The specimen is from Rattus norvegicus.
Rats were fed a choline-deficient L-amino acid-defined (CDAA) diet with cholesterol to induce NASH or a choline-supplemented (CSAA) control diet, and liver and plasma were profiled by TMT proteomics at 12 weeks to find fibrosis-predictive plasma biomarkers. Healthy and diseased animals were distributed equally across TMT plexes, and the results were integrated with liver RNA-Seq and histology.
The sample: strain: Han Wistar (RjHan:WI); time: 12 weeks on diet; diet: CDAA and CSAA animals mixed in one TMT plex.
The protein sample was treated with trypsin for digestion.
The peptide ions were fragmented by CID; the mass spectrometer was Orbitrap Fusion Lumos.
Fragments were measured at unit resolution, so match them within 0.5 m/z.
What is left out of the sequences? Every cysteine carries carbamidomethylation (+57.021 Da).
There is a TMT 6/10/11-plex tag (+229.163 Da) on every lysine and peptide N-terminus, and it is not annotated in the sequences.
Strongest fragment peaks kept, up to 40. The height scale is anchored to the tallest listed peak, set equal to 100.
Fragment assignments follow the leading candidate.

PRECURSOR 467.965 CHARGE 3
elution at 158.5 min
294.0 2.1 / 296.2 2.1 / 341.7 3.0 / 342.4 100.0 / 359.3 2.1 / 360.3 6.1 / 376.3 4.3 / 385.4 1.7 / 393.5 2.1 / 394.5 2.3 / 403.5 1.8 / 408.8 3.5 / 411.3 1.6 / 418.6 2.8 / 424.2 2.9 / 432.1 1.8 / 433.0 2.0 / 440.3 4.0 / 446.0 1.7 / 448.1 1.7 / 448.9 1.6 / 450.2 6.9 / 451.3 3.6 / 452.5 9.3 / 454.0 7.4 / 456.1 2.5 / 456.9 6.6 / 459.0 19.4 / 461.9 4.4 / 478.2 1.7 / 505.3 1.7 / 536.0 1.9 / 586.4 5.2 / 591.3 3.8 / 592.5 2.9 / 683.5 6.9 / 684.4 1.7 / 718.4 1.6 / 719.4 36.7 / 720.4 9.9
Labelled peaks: 376.3 -> y1+ +K | 586.4 -> y3+ +PL | 683.5 -> y4+ +P | 342.4 -> y4++ | 591.3 -> b3+ +TFL | 719.4 -> b4+ +Q | 360.3 -> b4++ | 408.8 -> b5++ +P | 684.4 -> y4+ isotope | 720.4 -> b4+ isotope
Suggested sequence: TFLQPPLK (confident)
Modified residues: only the fixed ones
Calculated monoisotopic mass: 1400.8797 Da
Explained intensity: 62%
From protein: 60 kDa lysophospholipase (Aspg, O88202)